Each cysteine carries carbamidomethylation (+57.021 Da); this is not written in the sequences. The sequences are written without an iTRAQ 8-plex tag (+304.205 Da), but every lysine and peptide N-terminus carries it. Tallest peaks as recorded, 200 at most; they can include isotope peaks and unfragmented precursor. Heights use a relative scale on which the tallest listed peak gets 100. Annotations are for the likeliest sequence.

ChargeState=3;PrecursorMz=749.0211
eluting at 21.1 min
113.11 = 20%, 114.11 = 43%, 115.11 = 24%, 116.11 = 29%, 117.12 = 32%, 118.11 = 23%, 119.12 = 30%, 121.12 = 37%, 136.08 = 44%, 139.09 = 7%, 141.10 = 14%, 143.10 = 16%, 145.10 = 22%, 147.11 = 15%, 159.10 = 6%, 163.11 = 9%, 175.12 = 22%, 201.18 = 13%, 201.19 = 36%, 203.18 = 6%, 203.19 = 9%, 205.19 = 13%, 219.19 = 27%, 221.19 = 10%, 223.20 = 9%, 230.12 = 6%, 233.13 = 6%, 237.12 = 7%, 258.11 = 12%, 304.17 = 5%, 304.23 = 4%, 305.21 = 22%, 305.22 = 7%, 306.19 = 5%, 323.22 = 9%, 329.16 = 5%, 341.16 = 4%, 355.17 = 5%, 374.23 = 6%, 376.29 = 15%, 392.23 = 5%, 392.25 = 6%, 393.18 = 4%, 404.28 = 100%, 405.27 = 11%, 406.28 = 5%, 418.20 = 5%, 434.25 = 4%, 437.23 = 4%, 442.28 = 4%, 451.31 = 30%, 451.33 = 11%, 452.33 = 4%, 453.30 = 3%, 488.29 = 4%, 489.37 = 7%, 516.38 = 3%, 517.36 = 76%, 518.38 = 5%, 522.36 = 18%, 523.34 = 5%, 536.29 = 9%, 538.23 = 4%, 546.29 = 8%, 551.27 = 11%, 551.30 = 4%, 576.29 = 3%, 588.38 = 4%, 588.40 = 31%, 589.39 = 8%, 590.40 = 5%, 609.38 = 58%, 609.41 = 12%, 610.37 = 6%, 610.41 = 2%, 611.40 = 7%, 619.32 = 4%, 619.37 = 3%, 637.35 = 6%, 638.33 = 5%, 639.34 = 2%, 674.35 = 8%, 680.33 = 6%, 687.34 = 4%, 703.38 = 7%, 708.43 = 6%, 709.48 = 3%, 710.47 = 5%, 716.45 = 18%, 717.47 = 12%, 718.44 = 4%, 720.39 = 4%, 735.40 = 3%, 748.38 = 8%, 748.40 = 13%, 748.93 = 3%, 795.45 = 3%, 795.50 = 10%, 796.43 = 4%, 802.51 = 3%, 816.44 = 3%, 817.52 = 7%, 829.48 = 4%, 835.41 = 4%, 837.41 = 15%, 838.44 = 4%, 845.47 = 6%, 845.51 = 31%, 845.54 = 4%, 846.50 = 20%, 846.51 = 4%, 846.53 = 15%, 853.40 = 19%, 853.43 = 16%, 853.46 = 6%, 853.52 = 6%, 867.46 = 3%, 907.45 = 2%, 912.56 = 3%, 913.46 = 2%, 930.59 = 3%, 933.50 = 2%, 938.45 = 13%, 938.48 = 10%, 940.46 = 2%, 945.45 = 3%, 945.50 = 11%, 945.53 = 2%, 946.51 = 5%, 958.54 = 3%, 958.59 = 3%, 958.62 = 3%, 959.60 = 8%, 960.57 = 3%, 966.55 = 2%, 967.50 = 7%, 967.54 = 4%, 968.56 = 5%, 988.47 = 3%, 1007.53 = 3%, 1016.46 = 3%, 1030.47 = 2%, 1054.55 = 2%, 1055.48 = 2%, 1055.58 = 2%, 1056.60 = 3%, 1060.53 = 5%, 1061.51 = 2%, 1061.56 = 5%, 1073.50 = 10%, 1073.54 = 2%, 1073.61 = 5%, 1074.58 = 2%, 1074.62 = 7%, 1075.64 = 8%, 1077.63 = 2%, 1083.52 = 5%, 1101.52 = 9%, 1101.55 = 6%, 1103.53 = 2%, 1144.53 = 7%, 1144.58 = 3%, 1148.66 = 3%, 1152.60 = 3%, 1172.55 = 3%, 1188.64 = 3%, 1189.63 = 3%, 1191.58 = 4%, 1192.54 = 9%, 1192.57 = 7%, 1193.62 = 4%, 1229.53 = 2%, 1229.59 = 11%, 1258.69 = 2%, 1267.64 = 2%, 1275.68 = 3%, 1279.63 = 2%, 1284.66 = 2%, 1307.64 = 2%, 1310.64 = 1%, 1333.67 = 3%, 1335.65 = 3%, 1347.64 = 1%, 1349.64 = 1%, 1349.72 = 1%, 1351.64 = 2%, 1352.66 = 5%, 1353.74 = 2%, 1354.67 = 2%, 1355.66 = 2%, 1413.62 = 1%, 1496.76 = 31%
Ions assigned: 175.12: y1 +R; 546.29: y4 +ELE; 674.35: y5 +Q; 837.41: y6 +Y; 938.45: y7 +T; 1101.52: y8 +Y; 551.27: y8++; 1172.55: y9 +A; 1229.59: y10 +G; 392.25: b1 +S; 637.35: b4 +SGT; 853.43: b6 +TD; 1073.50: b8 +YG; 1144.53: b9 +A; 1083.52: y8-H2O; 720.39: b5-H2O; 835.41: b6-H2O; 1055.48: b8-H2O; 136.08: imm(Y); 113.11: reporter; 114.11: reporter; 115.11: reporter; 116.11: reporter; 117.12: reporter; 118.11: reporter; 119.12: reporter; 121.12: reporter
Proposed sequence: SSGTTDYGAYTYQELER
How sure: 0.99
Modifications: only the fixed ones
Elemental formula: C90[13C]7H145N24[15N]O36
Theoretical neutral mass: 2244.0489 Da
Mass error: -3.3 ppm
Share of listed intensity explained: 25%
Bond coverage: 11 of 16
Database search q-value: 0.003
Protein: NAD-dependent epimerase/dehydratase domain-containing protein (Ahy_A06g027525, A0A445CNY6)
Taxon: Arachis hypogaea
Measured neutral mass: 2244.041 Da

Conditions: The sample was sourced from Arachis hypogaea. The sample: run type: fraction series; material: shell; extract: high-pH reversed-phase peptide fraction; itraq channels: mixed treatment conditions. Proteolytic enzyme: trypsin. The spectra were recorded on TripleTOF 5600.